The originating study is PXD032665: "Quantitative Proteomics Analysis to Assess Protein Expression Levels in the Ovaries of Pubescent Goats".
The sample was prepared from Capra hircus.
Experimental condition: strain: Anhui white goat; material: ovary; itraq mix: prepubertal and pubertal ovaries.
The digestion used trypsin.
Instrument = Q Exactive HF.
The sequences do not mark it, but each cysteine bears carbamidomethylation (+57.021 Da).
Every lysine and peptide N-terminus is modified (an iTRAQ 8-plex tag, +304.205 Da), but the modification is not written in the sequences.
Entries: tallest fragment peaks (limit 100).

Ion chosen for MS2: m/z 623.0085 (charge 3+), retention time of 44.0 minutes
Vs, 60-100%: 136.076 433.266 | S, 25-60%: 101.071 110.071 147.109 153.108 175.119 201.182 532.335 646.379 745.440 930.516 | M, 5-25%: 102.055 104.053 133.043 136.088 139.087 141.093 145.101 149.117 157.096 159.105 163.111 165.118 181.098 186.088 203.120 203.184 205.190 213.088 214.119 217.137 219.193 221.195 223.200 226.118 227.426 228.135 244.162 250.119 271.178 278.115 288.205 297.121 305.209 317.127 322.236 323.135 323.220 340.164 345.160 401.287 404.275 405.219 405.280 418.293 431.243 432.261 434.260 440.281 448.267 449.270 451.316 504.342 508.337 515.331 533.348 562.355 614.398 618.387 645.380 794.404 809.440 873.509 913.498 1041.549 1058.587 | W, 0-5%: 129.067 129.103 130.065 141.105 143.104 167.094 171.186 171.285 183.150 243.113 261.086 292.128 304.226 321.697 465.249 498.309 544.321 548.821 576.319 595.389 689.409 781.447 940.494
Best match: QVNYQGQMVNLIR
Estimated confidence: near certain
Competing matches: none in contention
Modified residues: only the fixed ones
Precursor mass error: -2.8 ppm
Measured neutral mass: 1866.004 Da
Residues the ladder does not order: none
Peak identities: 175.119 y1; 288.205 y2; 401.287 y3; 515.331 y4; 614.398 y5; 745.440 y6; 873.509 y7; 930.516 y8; 1058.587 y9; 433.266 b1; 532.335 b2; 646.379 b3; 809.440 b4; 271.178 y2-NH3; 498.309 y4-NH3; 913.498 y8-NH3; 1041.549 y9-NH3; 405.280 a1; 504.342 a2; 618.387 a3; 781.447 a4; 186.088 internal-QG; 214.119 internal-VN; 228.135 internal-NL; 250.119 internal-NY-CO; 278.115 internal-NY; 292.128 internal-YQ; 317.127 internal-GQM; 345.160 internal-MVN; 101.071 imm(Q); 104.053 imm(M); 136.076 imm(Y)